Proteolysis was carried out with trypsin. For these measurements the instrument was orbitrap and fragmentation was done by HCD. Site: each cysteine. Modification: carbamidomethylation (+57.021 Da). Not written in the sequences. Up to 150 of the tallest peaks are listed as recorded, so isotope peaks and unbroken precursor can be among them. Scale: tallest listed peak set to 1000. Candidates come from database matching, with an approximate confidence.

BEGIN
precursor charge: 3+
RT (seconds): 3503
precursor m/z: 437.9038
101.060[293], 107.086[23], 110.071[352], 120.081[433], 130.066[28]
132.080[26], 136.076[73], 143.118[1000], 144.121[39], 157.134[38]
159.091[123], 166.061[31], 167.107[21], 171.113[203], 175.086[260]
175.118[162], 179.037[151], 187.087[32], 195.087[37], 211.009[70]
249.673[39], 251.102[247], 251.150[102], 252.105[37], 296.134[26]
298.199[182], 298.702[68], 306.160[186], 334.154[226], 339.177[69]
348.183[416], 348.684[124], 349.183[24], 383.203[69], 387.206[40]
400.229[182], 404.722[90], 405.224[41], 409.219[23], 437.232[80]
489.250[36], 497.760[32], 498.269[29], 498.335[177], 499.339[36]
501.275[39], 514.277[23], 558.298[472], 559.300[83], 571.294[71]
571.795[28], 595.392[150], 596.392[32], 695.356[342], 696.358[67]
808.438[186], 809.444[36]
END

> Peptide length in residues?
12 residues.

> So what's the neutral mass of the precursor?
1310.690 Da, where the mass equals 3 times (m/z − 1.00728).

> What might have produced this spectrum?
1. AVFWLHGTPGAR (0.99)

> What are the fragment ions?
[(110.071, "imm(H)"), (120.081, "imm(F)"), (143.118, "a2"), (144.121, "a2 isotope"), (159.091, "imm(W)"), (171.113, "b2"), (175.118, "y1"), (195.087, "int(HG)"), (251.150, "int(LH)"), (296.134, "int(HGT)"), (306.160, "int(FW-CO)"), (334.154, "int(FW)"), (339.177, "y7-H2O^2"), (348.183, "y7^2"), (348.684, "y7^2 isotope"), (349.183, "y7^2 2nd isotope"), (383.203, "y4-NH3"), (400.229, "y4"), (404.722, "y8^2"), (405.224, "y8^2 isotope"), (409.219, "int(LHGT)"), (489.250, "y9-NH3^2"), (497.760, "y9^2"), (501.275, "y5"), (558.298, "y6"), (559.300, "y6 isotope"), (571.294, "y10^2"), (571.795, "y10^2 isotope"), (695.356, "y7"), (696.358, "y7 isotope"), (808.438, "y8"), (809.444, "y8 isotope")]

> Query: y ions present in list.
y1, y4, y5, y6, y7, y8, y9 and y10.

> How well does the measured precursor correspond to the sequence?
The error is +0.9 ppm, given a calculated m/z of 437.9034.